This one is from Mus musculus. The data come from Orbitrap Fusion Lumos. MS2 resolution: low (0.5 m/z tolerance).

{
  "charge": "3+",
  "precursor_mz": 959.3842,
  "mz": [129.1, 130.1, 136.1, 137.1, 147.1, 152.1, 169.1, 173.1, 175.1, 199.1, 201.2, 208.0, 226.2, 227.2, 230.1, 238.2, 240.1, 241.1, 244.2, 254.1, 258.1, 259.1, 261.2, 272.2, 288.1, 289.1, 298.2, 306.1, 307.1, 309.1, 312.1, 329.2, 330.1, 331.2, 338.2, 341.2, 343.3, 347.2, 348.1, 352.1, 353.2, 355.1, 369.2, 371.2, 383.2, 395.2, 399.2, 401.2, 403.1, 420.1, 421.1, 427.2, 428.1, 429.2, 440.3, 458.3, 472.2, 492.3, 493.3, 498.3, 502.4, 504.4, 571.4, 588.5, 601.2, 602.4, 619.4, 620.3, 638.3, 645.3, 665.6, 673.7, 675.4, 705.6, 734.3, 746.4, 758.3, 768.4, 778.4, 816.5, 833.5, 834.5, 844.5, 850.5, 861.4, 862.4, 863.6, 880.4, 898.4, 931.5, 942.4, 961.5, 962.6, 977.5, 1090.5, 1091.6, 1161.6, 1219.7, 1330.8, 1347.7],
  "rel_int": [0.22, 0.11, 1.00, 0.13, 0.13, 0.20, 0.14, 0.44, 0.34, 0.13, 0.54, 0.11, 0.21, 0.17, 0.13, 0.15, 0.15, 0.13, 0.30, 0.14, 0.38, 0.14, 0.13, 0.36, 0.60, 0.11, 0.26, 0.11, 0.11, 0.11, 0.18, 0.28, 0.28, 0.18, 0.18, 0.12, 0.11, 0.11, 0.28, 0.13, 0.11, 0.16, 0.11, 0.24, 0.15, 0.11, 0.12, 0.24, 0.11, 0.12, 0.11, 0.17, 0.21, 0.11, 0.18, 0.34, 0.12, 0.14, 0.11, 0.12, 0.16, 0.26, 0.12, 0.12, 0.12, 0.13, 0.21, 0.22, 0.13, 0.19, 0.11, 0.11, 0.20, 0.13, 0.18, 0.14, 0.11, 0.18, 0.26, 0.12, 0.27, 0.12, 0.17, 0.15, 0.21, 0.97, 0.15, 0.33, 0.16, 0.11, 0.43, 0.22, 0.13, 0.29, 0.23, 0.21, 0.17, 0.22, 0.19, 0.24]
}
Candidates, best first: {"EAAEAEPAEPSS[+79.9663]PAAEAEGASASS[+79.9663]TSSPK": "speculative, 25%", "EAAEAEPAEPSS[+79.9663]PAAEAEGASASSTS[+79.9663]SPK": "speculative, 25%", "EAAEAEPAEPSS[+79.9663]PAAEAEGASASST[+79.9663]SSPK": "speculative, 15%", "EAAEAEPAEPS[+79.9663]SPAAEAEGASASS[+79.9663]TSSPK": "speculative, 10%", "other": "speculative, 25%"}
Precursor neutral mass: 2875.131 Da
Peak assignments for the leading candidate:
147.1: y1
173.1: a2
201.2: b2
226.2: y2-18
244.2: y2
254.1: b3-18
272.2: b3
383.2: b4-18
401.2: b4
472.2: b5
601.2: b6
675.4: y7-98
746.4: y8-98
833.5: y9-98
834.5: y9-98 iso1
844.5: y8
880.4: b9-18
898.4: b9
931.5: y9
961.5: y11-98
962.6: y11-98 iso1
977.5: b10-18
1161.6: y13-98